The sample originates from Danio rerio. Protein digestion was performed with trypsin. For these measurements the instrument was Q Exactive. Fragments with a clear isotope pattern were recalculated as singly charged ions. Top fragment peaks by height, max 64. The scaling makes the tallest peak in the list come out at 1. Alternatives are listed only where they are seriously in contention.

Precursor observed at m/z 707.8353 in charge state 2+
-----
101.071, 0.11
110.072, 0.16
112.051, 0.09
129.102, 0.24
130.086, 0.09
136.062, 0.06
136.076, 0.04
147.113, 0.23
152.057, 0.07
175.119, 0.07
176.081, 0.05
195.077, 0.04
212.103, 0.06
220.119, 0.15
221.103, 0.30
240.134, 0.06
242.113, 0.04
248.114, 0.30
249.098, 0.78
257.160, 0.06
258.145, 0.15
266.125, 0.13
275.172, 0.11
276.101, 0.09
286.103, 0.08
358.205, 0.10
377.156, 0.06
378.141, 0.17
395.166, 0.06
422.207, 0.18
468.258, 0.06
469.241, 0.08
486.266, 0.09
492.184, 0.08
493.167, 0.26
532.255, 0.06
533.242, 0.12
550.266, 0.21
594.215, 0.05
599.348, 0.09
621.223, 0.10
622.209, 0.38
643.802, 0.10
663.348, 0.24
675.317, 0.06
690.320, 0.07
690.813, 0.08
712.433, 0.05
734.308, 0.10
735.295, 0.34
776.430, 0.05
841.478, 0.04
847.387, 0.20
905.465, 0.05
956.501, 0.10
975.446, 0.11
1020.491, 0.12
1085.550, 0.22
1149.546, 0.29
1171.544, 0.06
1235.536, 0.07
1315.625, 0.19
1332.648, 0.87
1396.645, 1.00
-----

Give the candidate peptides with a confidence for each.
QHEDELIQM(ox)QK - 99%

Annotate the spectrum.
147.113 → y1
275.172 → y2
422.207 → y3
550.266 → y4
663.348 → y5
776.430 → y6
905.465 → y7
1020.491 → y8
1149.546 → y9
643.802 → y10 2+
266.125 → b2
395.166 → b3
129.102 → y1-H2O
130.086 → y1-NH3
257.160 → y2-H2O
258.145 → y2-NH3
358.205 → y3-CH4SO
486.266 → y4-CH4SO
532.255 → y4-H2O
533.242 → y4-NH3
599.348 → y5-CH4SO
712.433 → y6-CH4SO
841.478 → y7-CH4SO
956.501 → y8-CH4SO
1085.550 → y9-CH4SO
248.114 → b2-H2O
249.098 → b2-NH3
377.156 → b3-H2O
378.141 → b3-NH3
492.184 → b4-H2O
493.167 → b4-NH3
621.223 → b5-H2O
622.209 → b5-NH3
734.308 → b6-H2O
735.295 → b6-NH3
847.387 → b7-H2O
975.446 → b8-H2O
101.071 → a1
276.101 → internal QM(ox)
110.072 → immonium H

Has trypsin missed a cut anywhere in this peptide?
Missed cleavages: none.

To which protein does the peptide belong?
Tropomyosin alpha-1 chain (tpm3, A0A8M2B602), residues 38 to 48.

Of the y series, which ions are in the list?
y1, y2, y3, y4, y5, y6, y7, y8, y9 and y10.

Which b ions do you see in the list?
b2 and b3.